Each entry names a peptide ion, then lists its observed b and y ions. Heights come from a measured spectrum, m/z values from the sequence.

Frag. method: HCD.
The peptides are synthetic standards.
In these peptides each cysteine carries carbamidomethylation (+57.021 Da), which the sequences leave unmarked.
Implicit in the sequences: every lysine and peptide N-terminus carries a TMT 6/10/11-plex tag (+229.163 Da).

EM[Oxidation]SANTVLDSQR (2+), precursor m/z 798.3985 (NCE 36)
175.119	24	y1
303.178	4	y2
359.213	27	b1
390.210	100	y3
505.237	6	y4
506.248	3	b2
593.280	1	b3
618.321	6	y5
664.317	3	b4
717.389	8	y6
778.360	4	b5
818.437	6	y7
879.408	9	b6
932.480	8	y8
978.476	9	b7
1003.517	15	y9
1090.549	15	y10
1091.560	7	b8
1206.587	12	b9
1237.584	3	y11

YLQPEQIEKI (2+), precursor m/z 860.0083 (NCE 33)
393.234	51	b1
489.360	25	y2
506.318	56	b2
543.324	4	y7++
618.402	18	y3
634.376	100	b3
731.486	10	y4
794.461	30	b9++
988.530	9	b6
1085.640	77	y7
1101.614	6	b7
1213.699	15	y8
1230.657	7	b8
1326.783	14	y9

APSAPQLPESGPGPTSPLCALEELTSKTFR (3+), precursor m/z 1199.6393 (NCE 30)
175.119	8	y1
301.207	57	b1
322.187	3	y2
398.260	1	b2
423.235	6	y3
434.266	3	y5++
484.790	2	y6++
485.292	9	b3
541.332	8	y7++
556.329	62	b4
605.853	10	y8++
653.382	1	b5
670.375	3	y9++
726.917	3	y10++
762.435	3	y11++
781.441	26	b6
842.451	6	y12++
867.525	10	y5
894.525	100	b7
947.519	24	y14++
968.573	10	y6
991.035	15	y15++
1081.657	7	y7
1090.085	22	y17++
1118.596	3	y18++
1120.620	24	b9
1167.122	49	y19++
1195.633	27	y20++
1207.652	18	b10
1210.699	10	y8
1239.149	28	y21++
1264.673	34	b11
1303.670	3	y22++
1339.742	12	y9
1352.197	65	y23++
1408.739	9	y24++
1418.748	9	b13
1452.826	7	y10
1521.294	30	y26++
1523.863	6	y11
1556.813	3	y27++
1616.848	2	b15
1648.855	22	y29++
1683.894	3	y12
1703.880	7	b16
1894.031	8	y14

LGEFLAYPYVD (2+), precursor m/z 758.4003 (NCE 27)
233.113	3	y2
343.254	2	b1
396.177	4	y3
493.229	57	y4
529.318	5	b3
656.293	9	y5
676.387	8	b4
789.471	17	b5
860.508	78	b6
1023.571	100	b7
1283.687	10	b9

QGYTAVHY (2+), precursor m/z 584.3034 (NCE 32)
182.081	5	y1
319.140	43	y2
358.229	3	b1
415.250	2	b2
418.208	3	y3
489.246	1	y4
493.766	11	b7++
578.314	6	b3
679.361	21	b4
750.398	82	b5
810.378	2	y7
849.467	100	b6

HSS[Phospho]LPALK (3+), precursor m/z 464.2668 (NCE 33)
184.118	3	b1++
227.634	3	b2++
245.184	3	y2++
311.133	6	b3++
329.228	86	y4++
367.229	22	b1
367.675	1	b4++
376.276	79	y1
416.202	4	b5++
451.720	3	b6++
454.261	7	b2
489.360	100	y2
560.397	70	y3
657.450	44	y4
734.344	3	b4

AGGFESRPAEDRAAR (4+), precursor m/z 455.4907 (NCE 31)
120.081	16	imm. F
175.119	5	y1
237.151	42	y4++
294.664	100	y5++
317.193	11	y3
376.867	100	y10+++
415.250	26	b3
443.230	37	y8++
467.751	11	b7++
501.590	5	b12+++
551.796	5	b9++
562.319	21	b4
616.317	58	b10++
673.831	21	b11++
691.361	37	b5

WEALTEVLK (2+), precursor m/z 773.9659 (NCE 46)
376.276	55	y1
416.250	52	b1
489.360	31	y2
545.292	100	b2
588.428	13	y3
616.329	66	b3
717.471	6	y4
729.413	28	b4
818.518	6	y5
830.461	16	b5
959.504	15	b6
1002.640	2	y7
1058.572	3	b7
1131.682	1	y8

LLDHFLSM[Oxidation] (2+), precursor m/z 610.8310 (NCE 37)
166.053	13	y1
253.085	22	y2
343.254	8	b1
354.716	100	b4++
366.169	3	y3
428.250	28	b5++
456.338	6	b2
484.792	5	b6++
513.238	2	y4
528.308	4	b7++
571.365	100	b3
708.424	68	b4
855.493	11	b5
968.577	3	b6

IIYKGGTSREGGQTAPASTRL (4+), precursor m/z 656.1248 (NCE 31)
132.102	8	y1
288.203	5	y2
322.690	40	y6++
343.254	42	b1
389.251	5	y3
456.338	17	b2
476.283	6	y4
478.966	17	b9+++
488.833	22	b4++
517.344	8	b5++
521.980	9	b10+++
540.987	8	b11+++
545.855	3	b6++
547.320	12	y5
559.994	8	b12+++
596.379	8	b7++
602.681	17	b13+++
636.363	45	b14+++
639.895	11	b8++
644.373	100	y6
660.042	97	b15+++
668.366	14	y18+++
715.410	20	y7
716.072	32	b17+++
722.720	25	y19+++
745.083	17	b18+++
760.415	55	y20+++
778.765	11	b19+++
816.457	17	y8
903.517	3	b13++
989.560	6	b15++
1058.559	3	y11

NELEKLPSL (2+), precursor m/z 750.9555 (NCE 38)
219.134	7	y2
316.187	25	y3
344.213	28	b1
429.271	5	y4
473.256	45	b2
514.831	2	y7++
536.824	100	b5++
586.340	21	b3
593.366	99	b6++
641.892	9	b7++
685.408	17	b8++
715.382	32	b4
786.529	11	y5
1072.640	8	b5
1157.698	4	y8
1185.724	5	b6

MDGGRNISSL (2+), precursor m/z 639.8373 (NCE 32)
373.694	25	b5++
430.716	25	b6++
476.238	100	b2
530.774	25	b8++
574.290	50	b9++
803.437	75	y8

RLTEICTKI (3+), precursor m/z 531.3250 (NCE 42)
132.102	8	y1
193.639	20	b1++
250.181	2	b2++
300.705	9	b3++
365.226	100	b4++
386.271	20	b1
421.768	13	b5++
489.360	69	y2
499.355	3	b2
501.784	26	b6++
552.308	9	b7++
590.407	73	y3
600.403	8	b3
729.446	56	b4
750.438	77	y4
842.530	14	b5
863.522	14	y5
992.565	4	y6
1002.560	4	b6
1093.612	3	y7
1103.608	9	b7
1206.697	3	y8